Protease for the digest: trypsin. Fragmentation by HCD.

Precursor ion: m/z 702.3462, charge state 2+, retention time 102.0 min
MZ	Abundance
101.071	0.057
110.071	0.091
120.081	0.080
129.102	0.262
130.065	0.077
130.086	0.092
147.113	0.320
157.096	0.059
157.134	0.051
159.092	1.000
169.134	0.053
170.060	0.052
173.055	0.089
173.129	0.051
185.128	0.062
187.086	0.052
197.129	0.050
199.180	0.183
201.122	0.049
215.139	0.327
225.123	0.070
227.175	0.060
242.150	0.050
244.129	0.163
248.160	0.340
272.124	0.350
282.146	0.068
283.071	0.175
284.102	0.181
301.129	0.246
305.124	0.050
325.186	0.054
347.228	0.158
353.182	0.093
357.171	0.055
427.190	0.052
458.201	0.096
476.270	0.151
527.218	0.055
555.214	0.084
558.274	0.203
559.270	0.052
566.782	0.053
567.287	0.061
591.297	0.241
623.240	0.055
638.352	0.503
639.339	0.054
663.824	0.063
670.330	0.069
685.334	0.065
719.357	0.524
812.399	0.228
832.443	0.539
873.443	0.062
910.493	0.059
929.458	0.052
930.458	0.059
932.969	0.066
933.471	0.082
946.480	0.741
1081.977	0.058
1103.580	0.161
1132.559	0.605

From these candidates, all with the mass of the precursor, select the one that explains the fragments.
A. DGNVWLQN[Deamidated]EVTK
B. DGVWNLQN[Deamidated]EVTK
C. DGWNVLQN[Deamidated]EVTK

B; DGVWNLQN[Deamidated]EVTK. b and y ions matched to peaks: 9 for A, 14 for B and 9 for C.

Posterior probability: 0.98
Identified fragments: W immonium = 159.092 | y8 = 946.480 | y9 = 1132.559 | y7 = 832.443 | y6 = 719.357 | b3 = 272.124 | y2 = 248.160 | y1 = 147.113 | y1-H2O = 129.102 | internal WN = 301.129 | y5 = 591.297 | y9-NH3 2+ = 558.274 | a3 = 244.129 | y3 = 347.228 | y4 = 476.270 | b4 = 458.201 | y1-NH3 = 130.086 | b2 = 173.055 | b5-NH3 = 555.214 | b6 = 685.334 | y9 2+ isotope = 567.287 | y8-NH3 isotope = 930.458 | internal GV = 157.096 | Q immonium = 101.071 | y9 2+ = 566.782 | y8-NH3 = 929.458 | internal VT-CO = 173.129 | internal LQ = 242.150 | internal VT = 201.122